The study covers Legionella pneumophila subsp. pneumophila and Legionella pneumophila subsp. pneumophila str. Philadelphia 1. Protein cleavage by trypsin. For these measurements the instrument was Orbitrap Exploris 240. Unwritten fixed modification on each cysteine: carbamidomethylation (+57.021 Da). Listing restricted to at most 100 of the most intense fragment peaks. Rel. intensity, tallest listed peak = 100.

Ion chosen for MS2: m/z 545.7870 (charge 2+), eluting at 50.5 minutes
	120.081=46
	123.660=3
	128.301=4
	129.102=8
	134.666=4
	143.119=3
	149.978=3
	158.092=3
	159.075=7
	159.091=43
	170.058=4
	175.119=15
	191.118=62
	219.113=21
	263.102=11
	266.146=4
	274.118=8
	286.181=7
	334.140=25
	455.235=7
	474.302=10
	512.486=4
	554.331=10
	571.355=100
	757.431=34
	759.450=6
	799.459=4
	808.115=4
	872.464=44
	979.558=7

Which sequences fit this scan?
{"AFDWPSVLR": 0.99}

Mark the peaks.
120.081 immonium F, 158.092 y1-NH3, 159.091 immonium W, 175.119 y1, 191.118 a2, 219.113 b2, 263.102 internal FD, 286.181 y5++, 334.140 b3, 474.302 y4, 554.331 y5-NH3, 571.355 y5, 757.431 y6, 872.464 y7

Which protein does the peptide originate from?
Biotin carboxylase (lpg2664, Q5ZS55, Legionella pneumophila), residues 392 to 400.

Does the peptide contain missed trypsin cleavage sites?
Zero.

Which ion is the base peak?
The signal at m/z 571.355 is annotated y5: the last 5 residues (PSVLR), charge 1+.